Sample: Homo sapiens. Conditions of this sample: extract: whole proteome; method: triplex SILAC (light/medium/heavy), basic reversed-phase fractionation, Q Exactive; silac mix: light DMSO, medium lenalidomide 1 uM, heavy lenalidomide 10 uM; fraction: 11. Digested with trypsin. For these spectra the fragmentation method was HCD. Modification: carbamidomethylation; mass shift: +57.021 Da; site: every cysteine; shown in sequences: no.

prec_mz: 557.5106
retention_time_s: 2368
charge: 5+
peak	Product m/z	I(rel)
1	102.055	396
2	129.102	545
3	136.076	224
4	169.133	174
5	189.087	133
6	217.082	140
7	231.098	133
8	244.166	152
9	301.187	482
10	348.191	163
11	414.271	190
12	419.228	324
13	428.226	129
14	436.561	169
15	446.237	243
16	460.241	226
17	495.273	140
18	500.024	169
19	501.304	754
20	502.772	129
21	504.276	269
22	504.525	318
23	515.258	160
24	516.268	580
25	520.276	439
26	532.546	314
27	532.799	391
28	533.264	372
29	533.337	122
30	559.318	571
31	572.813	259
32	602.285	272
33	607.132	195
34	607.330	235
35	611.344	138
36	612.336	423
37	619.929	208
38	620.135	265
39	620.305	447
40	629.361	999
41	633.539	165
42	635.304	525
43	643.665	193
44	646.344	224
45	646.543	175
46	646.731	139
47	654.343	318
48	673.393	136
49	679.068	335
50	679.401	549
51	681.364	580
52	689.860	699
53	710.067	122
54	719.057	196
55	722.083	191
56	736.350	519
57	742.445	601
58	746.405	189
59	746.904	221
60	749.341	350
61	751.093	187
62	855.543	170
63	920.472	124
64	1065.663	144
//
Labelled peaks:
| m/z | ion |
|---|---|
| 102.06 | immonium E |
| 129.10 | y1-18 |
| 189.09 | TS internal |
| 217.08 | SE internal |
| 231.10 | ET internal |
| 244.17 | y2 |
| 301.19 | y3 |
| 414.27 | y4 |
| 428.23 | b4-18 |
| 446.24 | b4 |
| 501.30 | y5 |
| 515.26 | b5-18 |
| 533.26 | b5 |
| 533.34 | y10(2+) |
| 602.29 | b6-18 |
| 611.34 | y6-18 |
| 612.34 | y6-17 |
| 620.31 | b6 |
| 629.36 | y6 |
| 643.67 | b17(3+) |
| 679.07 | y18(3+) |
| 679.40 | y18(3+)+i |
| 681.36 | b18(3+) |
| 719.06 | b19(3+) |
| 722.08 | y19(3+) |
| 742.45 | y7 |
| 749.34 | b7 |
| 751.09 | y20(3+) |
| 1065.66 | y10 |
Potential peptides:
#1 TRTSSSETEEKKPEKPLILQSLGPK (prob. 99%)
Modified residues: none; Calculated mass: 2782.5076 Da; Cleavages seen: 12 of 24; Protein's organism: Homo sapiens